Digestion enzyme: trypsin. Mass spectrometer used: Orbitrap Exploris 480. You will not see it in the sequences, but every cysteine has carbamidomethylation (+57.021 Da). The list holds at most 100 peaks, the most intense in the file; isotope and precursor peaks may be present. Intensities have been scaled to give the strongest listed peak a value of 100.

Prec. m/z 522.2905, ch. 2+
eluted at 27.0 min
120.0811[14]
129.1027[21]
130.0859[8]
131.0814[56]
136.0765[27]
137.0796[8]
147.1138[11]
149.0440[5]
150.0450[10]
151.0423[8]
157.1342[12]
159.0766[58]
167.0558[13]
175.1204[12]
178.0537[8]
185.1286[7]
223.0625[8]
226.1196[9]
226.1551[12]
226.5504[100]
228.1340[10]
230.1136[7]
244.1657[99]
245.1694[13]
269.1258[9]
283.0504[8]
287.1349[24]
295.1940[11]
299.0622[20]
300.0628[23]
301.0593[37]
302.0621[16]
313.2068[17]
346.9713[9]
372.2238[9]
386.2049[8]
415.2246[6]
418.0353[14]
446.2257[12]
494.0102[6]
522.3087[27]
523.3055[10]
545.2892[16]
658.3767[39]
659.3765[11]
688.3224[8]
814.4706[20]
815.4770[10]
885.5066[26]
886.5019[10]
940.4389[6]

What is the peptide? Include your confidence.
SAAGVLVSDPK
Certainty: high

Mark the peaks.
* 129.1027 = y1-H2O
* 130.0859 = y1-NH3
* 131.0814 = a2
* 147.1138 = y1
* 159.0766 = b2
* 226.1551 = y2-H2O
* 228.1340 = internal-AGV
* 230.1136 = b3
* 244.1657 = y2
* 245.1694 = y2 isotope
* 269.1258 = b4-H2O
* 287.1349 = b4
* 386.2049 = b5
* 446.2257 = y4
* 545.2892 = y5
* 658.3767 = y6
* 659.3765 = y6 isotope
* 814.4706 = y8
* 815.4770 = y8 isotope
* 885.5066 = y9
* 886.5019 = y9 isotope

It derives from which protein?
p-loop containing nucleoside triphosphate hydrolase protein (DAEQUDRAFT_708681, A0A165R367, Daedalea quercina), residues 74 to 84; number of other genes with the same peptide: 1.

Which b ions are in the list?
b2, b3, b4 and b5.